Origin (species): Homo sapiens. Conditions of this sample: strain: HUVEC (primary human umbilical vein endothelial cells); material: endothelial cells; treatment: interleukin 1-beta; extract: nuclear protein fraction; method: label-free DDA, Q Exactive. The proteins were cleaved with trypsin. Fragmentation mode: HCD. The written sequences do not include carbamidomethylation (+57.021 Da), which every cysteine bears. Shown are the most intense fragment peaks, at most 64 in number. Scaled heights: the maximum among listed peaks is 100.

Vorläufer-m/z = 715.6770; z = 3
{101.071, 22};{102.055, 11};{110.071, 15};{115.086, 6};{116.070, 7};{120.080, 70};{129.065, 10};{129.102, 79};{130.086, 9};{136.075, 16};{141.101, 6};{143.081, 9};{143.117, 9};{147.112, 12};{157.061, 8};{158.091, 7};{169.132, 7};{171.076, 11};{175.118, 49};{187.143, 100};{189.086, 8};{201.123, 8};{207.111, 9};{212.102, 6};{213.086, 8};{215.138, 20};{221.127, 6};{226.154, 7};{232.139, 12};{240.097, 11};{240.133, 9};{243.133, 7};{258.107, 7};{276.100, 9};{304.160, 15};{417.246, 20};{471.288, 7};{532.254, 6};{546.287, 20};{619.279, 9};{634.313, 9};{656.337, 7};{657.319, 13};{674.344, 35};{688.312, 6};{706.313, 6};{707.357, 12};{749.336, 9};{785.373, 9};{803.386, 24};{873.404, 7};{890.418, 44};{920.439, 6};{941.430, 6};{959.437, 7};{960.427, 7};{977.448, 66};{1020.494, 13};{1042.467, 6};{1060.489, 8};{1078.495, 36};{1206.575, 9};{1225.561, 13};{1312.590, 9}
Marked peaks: y1 (175.118), y2 (304.160), y3 (417.246), y4 (546.287), y5 (674.344), y6 (803.386), y7 (890.418), y8 (977.448), y9 (1078.495), y10 (1225.561), y11 (1312.590), b2 (215.138), b4 (471.288), b8 (920.439), y1-17 (158.091), y5-18 (656.337), y5-17 (657.319), y6-18 (785.373), y8-18 (959.437), y8-17 (960.427), y9-18 (1060.489), a2 (187.143), int. TS-18 (171.076), int. TS (189.086), int. EQ-18 (240.097), int. EL (243.133), int. EQ (258.107), int. QM(ox) (276.100), int. KQM(ox)Q (532.254), imm(Q) (101.071), imm(E) (102.055), imm(F) (120.080)
Call: TIKQM(ox)QSSFTSSEQELER, probability 0.99
Modifications: oxidation on M5; Monoisotopic mass: 2144.0056 Da; Error: +1.7 ppm; Intensity explained: 66%; Species: Homo sapiens; Residues whose order the peaks leave open: T1-I2, K3-Q4, M5-S7